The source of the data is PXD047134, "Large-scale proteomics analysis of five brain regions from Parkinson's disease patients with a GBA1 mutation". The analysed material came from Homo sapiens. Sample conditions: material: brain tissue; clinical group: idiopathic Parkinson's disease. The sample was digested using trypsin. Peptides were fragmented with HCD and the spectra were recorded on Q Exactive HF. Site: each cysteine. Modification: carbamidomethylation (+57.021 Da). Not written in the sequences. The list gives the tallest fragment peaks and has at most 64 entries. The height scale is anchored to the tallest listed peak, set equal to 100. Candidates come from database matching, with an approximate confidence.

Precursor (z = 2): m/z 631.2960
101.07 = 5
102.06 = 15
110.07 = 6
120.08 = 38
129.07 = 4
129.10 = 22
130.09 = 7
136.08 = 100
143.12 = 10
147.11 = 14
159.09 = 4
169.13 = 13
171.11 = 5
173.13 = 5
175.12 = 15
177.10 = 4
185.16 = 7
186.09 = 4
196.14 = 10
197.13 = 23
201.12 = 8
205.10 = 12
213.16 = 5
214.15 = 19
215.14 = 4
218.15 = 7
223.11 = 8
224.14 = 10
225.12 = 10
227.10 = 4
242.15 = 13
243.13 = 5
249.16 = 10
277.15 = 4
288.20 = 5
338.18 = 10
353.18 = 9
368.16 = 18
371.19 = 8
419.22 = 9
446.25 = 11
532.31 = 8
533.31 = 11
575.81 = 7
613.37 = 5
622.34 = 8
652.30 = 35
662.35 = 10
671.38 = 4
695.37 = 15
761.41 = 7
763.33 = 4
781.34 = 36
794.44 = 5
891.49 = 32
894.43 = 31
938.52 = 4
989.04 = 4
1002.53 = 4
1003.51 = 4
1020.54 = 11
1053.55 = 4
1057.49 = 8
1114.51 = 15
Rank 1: FGYLEGQEYR
Confidence: secure
Molecular formula: C58H80N14O18 | Precursor error: -0.0 ppm | Explained intensity: 49% | Cleavages seen: 7 of 9 | Observed mass: 1260.577 Da
What each peak is:
- immonium Q, 101.07
- immonium E, 102.06
- immonium F, 120.08
- immonium Y, 136.08
- y1, 175.12
- a2, 177.10
- internal GQ, 186.09
- b2, 205.10
- internal LE-CO, 215.14
- internal LE-H2O, 225.12
- internal LE, 243.13
- internal YL-CO, 249.16
- internal YL, 277.15
- y2, 338.18
- b3, 368.16
- y5, 652.30
- y6-H2O, 763.33
- y6, 781.34
- y7, 894.43
- y8, 1057.49
- y9, 1114.51